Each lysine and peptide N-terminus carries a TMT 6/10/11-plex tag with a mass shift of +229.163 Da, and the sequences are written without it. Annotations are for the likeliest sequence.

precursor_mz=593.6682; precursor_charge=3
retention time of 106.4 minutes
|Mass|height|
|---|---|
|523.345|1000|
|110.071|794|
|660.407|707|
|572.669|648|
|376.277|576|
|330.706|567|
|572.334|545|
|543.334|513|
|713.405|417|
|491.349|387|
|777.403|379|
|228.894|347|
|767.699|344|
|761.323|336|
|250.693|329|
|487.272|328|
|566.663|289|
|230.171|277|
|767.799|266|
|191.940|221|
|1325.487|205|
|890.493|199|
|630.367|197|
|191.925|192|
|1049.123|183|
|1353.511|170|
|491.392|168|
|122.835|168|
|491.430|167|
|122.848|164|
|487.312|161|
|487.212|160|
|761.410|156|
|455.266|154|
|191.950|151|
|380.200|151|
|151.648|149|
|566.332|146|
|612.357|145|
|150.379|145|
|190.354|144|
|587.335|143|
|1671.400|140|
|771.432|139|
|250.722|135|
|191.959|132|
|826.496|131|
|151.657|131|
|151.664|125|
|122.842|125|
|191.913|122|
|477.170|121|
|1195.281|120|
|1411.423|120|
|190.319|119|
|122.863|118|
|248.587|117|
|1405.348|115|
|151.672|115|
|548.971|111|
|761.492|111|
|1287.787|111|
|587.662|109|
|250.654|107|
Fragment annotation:
376.277  y1 +K
523.345  y2 +F
660.407  y3 +H
330.706  y3^2
543.334  b3 +VVD
630.367  b4 +S
777.403  b5 +M[Oxidation]
890.493  b6 +L
771.432  y4-NH3
612.357  b4-H2O
713.405  b5-CH4SO
572.334  precursor-CH4SO^3
587.662  precursor-H2O^3
110.071  immonium H
230.171  whole tag
572.669  precursor-CH4SO^3 13C
Interpretation: VVDSM[Oxidation]LTQHFK (high)
Backbone bonds with an ion: 7 of 10; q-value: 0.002

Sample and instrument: In terms of species, the sample is from Lacticaseibacillus rhamnosus. Conditions of this sample: strain: BS-Pro-8 (KCTC 15876BP); material: bacterial vesicles (extracellular vesicles and cell-derived vesicles, pooled); method: TMT 6-plex, nano-LC C18, Orbitrap Exploris 480; tmt channels: extracellular vesicles and cell-derived vesicles. Protein cleavage by trypsin. How were the ions fragmented? By HCD.